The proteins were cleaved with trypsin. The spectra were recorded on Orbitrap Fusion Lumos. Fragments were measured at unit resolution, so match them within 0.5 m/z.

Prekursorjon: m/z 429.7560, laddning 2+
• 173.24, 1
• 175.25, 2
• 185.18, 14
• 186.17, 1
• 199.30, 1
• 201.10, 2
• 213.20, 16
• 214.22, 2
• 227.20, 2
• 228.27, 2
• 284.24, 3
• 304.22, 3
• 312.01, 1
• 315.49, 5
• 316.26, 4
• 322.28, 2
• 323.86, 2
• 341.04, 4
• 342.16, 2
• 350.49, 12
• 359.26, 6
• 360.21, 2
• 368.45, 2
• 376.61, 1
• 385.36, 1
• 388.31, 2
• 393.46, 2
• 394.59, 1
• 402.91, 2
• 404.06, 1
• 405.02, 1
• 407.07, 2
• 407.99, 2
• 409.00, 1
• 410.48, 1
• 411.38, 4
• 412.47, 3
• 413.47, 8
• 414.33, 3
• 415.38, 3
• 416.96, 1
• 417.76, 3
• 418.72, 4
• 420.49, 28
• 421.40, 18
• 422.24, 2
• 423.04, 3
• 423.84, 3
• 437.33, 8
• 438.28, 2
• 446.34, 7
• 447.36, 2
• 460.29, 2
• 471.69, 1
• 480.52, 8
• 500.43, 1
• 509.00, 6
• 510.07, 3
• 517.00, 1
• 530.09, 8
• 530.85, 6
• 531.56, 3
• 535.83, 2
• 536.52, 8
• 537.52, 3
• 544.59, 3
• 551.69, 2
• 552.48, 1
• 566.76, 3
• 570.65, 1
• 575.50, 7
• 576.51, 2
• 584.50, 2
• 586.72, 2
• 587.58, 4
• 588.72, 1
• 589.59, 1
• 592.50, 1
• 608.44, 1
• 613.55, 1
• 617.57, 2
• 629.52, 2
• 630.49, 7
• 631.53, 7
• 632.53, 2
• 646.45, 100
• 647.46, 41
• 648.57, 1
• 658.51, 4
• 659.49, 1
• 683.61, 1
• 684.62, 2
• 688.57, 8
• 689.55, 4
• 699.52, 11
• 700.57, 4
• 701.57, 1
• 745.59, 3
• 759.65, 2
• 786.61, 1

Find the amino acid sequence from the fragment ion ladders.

The 2+ precursor at m/z 429.7560 corresponds to a neutral mass of 857.497 Da.

From the C-terminus, the y series, with water plus one proton (19.018) as its origin:
y ion 359.26: +340.24 = residues not identified by this step
y ion 446.34: +87.08 = S
y ion 646.45: +200.11 = a gap, perhaps A + E, or C + P, or L/I + S, or T + V
y ion 745.59: +99.14 = V
Interval from the last y ion to the full peptide (MH+): 112.91 = L/I

b fragments, read from the N-terminus, starting with one proton (1.007):
b2 213.20: +212.19 = a gap, perhaps D + P, or L/I + V
b3 284.24: +71.04 = A
b4 413.47: +129.23 = E

The steps fix LVAES[340.24], where a mass stands for residues that they leave open. L = Leu or Ile.

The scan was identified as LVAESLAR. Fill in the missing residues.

340.24 = LAR (calculated 340.222)
Its calculated mass is 857.497 Da, and the precursor gives 857.497.

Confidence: 0.99
Peak annotations: 646.45 y6, 647.46 y6+i, 213.20 b2, 185.18 a2, 413.47 b4, 446.34 y4, 359.26 y3, 414.33 b4+i, 745.59 y7, 284.24 b3, 447.36 y4+i, 360.21 y3+i